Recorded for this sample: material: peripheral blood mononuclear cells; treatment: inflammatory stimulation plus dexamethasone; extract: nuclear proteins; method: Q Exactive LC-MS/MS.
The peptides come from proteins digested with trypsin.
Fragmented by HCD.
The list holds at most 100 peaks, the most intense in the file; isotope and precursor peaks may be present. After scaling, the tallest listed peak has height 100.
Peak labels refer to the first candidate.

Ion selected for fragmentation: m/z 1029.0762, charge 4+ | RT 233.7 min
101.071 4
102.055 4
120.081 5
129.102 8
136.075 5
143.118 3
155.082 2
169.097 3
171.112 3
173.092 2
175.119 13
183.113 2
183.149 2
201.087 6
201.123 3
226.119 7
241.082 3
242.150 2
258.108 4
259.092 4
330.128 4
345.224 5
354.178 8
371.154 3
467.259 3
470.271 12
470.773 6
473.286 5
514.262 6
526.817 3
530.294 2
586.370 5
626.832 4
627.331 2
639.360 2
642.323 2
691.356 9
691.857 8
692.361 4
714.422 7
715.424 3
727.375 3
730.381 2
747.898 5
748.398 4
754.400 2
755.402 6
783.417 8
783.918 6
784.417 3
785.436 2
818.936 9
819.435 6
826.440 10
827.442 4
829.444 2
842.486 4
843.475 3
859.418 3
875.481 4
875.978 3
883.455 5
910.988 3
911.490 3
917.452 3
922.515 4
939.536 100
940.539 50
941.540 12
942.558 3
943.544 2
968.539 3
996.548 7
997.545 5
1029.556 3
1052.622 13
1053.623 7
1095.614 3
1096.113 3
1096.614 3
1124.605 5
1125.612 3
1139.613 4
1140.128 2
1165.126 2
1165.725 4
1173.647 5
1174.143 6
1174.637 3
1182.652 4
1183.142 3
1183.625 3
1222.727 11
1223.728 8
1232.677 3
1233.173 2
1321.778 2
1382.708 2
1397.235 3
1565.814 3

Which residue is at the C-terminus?
Arginine, R.

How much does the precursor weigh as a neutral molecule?
4112.276 Da, the result of (m/z minus 1.00728) times 4.

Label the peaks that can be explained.
y1 +R (175.119), y3 +AV (345.224), y4 +Q (473.286), y5 +I (586.370), y6 +Q (714.422), y7 +Q (842.486), y8 +P (939.536), y8++ (470.271), y9 +L (1052.622), y9++ (526.817), y10 +L (1165.725), y11 +G (1222.727), y12 +V (1321.778), b4 (514.262), b5 +Q (642.323), b6 +L (755.402), b7 +A (826.440), b8 +G (883.455), b9 +L (996.548), b10 +Q (1124.605), b11++ +Q (626.832), b12++ +E (691.356), b13++ +L (747.898), b14 +A (1565.814), b14++ (783.417), b15++ +A (818.936), b16++ +L (875.481), b17++ +A (910.988), b20++ +LKQ (1095.614), b22++ +SS (1182.652), y8-NH3 (922.515), b22-H2O++ (1173.647), a10 (1096.614), internal GL-CO (143.118), internal GL (171.112), internal AE-CO (173.092), internal AE (201.087), internal PQ (226.119), internal EE-H2O (241.082), internal QL (242.150), internal QE (258.108), internal EE (259.092), internal AEE (330.128), internal PQQ (354.178), internal LPQQ (467.259), imm(Q) (101.071), imm(E) (102.055), y8++ isotope (470.773), b11++ isotope (627.331), b12++ isotope (691.857), b12++ 2nd isotope (692.361), y6 isotope (715.424), b13++ isotope (748.398), b14++ isotope (783.918), b14++ 2nd isotope (784.417), b15++ isotope (819.435), b7 isotope (827.442), b16++ isotope (875.978), b17++ isotope (911.490), y8 isotope (940.539), y8 2nd isotope (941.540), b9 isotope (997.545), y9 isotope (1053.623), b20++ isotope (1096.113), b10 isotope (1125.612), b22-H2O++ isotope (1174.143), b22-H2O++ 2nd isotope (1174.637), y11 isotope (1223.728)

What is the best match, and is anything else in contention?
{"RLEDQLAGLQQELAALALKQSSVAEEVGLLPQQIQAVR": "firm"}

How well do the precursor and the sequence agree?
Theoretical m/z = 1029.0721, thus error = +4.0 ppm.

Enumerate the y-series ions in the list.
y1, y3, y4, y5, y6, y7, y8, y9, y10, y11 and y12.

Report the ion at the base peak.
The peak at m/z 939.536 is y8: the last 8 residues (PQQIQAVR), charge 1+.